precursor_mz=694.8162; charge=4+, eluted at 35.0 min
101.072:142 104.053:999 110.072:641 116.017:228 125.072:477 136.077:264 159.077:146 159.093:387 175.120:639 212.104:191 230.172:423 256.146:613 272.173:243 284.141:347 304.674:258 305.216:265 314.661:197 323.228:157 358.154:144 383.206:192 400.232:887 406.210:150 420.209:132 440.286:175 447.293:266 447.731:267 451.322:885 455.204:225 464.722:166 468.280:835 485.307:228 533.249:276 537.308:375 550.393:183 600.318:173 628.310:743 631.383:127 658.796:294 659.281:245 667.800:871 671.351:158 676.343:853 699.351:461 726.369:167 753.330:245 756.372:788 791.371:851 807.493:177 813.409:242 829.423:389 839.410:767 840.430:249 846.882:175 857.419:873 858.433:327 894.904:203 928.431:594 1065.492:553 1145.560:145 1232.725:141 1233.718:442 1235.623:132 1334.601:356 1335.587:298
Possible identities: {"[TMTpro]-YC[Carbamidomethyl]AGTMPWGNPGDHHDFEPQR": 0.99}
Molecular formula: C115[13C]7H171N33[15N]2O36S2; Monoisotopic mass: 2775.2243 Da; Error: +4.1 ppm; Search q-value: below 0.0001; Protein: Diacylglycerol kinase iota (Dgki, D3YWQ0); Location: 608-628; Observed mass: 2775.236 Da
Identified fragments: [(175.120, "y1"), (400.232, "y3"), (676.343, "y5"), (791.371, "y6"), (928.431, "y7"), (464.722, "y7²⁺"), (1065.492, "y8"), (533.249, "y8²⁺"), (1334.601, "y11"), (667.800, "y11²⁺"), (753.330, "y13²⁺"), (894.904, "y15²⁺"), (468.280, "b1"), (628.310, "b2"), (699.351, "b3"), (756.372, "b4"), (857.419, "b5"), (383.206, "y3-NH3"), (658.796, "y11-H2O²⁺"), (659.281, "y11-NH3²⁺"), (839.410, "b5-H2O"), (440.286, "a1"), (600.318, "a2"), (671.351, "a3"), (829.423, "a5"), (159.077, "GT internal"), (212.104, "NP internal"), (256.146, "PW-CO internal"), (284.141, "PW internal"), (358.154, "WGN internal"), (455.204, "PWGN internal"), (101.072, "imm. Q"), (104.053, "imm. M"), (110.072, "imm. H"), (136.077, "imm. Y"), (159.093, "imm. W"), (305.216, "tag ion")]

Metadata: Sampled organism(s): Mus musculus. Sample details: material: medial prefrontal cortex. Proteins were proteolysed with trypsin. Spectrometer: Orbitrap Fusion Lumos.